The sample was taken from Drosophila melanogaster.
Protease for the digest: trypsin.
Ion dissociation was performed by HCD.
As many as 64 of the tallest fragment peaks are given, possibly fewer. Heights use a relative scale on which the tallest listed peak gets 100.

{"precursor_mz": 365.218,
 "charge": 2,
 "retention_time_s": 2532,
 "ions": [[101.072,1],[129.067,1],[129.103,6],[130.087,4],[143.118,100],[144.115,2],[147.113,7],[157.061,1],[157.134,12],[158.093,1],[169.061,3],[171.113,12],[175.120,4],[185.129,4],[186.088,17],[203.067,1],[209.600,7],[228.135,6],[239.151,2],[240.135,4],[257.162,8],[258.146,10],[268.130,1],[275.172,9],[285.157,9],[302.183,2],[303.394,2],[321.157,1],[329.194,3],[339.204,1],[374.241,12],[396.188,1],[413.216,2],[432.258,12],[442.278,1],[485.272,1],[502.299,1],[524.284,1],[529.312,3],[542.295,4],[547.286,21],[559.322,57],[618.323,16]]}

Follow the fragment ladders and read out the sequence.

The precursor at m/z 365.218 with charge 2+ has a neutral mass of 728.421 Da.

y series read C-terminus first; origin at water plus a proton (19.018):
y1 147.113: +128.095 = K
y2 275.172: +128.059 = Q
y3 374.241: +99.069 = V
y4 502.299: +128.058 = Q
y5 559.322: +57.023 = G
From the end of the y ladder to the whole peptide (MH+): 170.11 = maybe A + V, or G + L/I; order not shown

Reading from the N-terminal end, the b series starts at a proton (1.007):
b2 171.113: +170.106 = maybe A + V, or G + L/I; order not shown
b3 228.135: +57.022 = G

The steps fix [170.106]GQVQK, where a mass stands for residues that they leave open.

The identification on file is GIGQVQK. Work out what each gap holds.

- GI: calculated 170.106, observed 170.106
Total: 728.418 Da calculated, 728.421 Da from the precursor.

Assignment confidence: 0.99
Matched peaks:
| m/z | ion |
|---|---|
| 147.113 | y1 |
| 275.172 | y2 |
| 374.241 | y3 |
| 502.299 | y4 |
| 559.322 | y5 |
| 171.113 | b2 |
| 228.135 | b3 |
| 129.103 | y1-H2O |
| 130.087 | y1-NH3 |
| 257.162 | y2-H2O |
| 258.146 | y2-NH3 |
| 485.272 | y4-NH3 |
| 542.295 | y5-NH3 |
| 143.118 | a2 |
| 158.093 | int. GQ-CO |
| 186.088 | int. GQ |
| 285.157 | int. GQV |
| 413.216 | int. GQVQ |
| 101.072 | imm. Q |